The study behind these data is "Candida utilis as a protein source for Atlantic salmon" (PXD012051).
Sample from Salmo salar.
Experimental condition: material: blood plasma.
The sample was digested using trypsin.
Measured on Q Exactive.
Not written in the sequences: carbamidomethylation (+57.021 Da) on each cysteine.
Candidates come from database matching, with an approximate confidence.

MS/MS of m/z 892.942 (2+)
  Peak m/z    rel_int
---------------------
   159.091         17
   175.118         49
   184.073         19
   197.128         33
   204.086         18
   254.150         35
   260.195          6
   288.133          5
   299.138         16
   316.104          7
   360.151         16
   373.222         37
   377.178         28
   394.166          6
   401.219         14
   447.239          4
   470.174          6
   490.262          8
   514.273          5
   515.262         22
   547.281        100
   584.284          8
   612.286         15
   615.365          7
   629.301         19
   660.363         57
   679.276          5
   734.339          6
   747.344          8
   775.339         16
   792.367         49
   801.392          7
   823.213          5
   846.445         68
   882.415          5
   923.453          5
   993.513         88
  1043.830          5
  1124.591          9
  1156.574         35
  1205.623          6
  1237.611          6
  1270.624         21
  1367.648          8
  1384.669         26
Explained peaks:
175.118: y1 +R
377.178: y3 +SD
490.262: y4 +L
547.281: y5 +G
660.363: y6 +I
846.445: y7 +W
993.513: y8 +F
1156.574: y9 +Y
1270.624: y10 +N
1384.669: y11 +N
197.128: b2 +[Delta:H(2)C(2)]-IG
254.150: b3 +G
401.219: b4 +F
515.262: b5 +N
629.301: b6 +N
792.367: b7 +Y
360.151: y3-NH3
1367.648: y11-NH3
612.286: b6-NH3
775.339: b7-NH3
373.222: a4
447.239: internal FWI
159.091: imm(W)
Top hit: [Delta:H(2)C(2)]-IGGFNNYFWIGLSDR - high
PTMs: an acetaldehyde adduct on the N-terminus; Bonds covered: 12 of 14; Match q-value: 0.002; Residues whose order the peaks leave open: I1-G2, S13-D14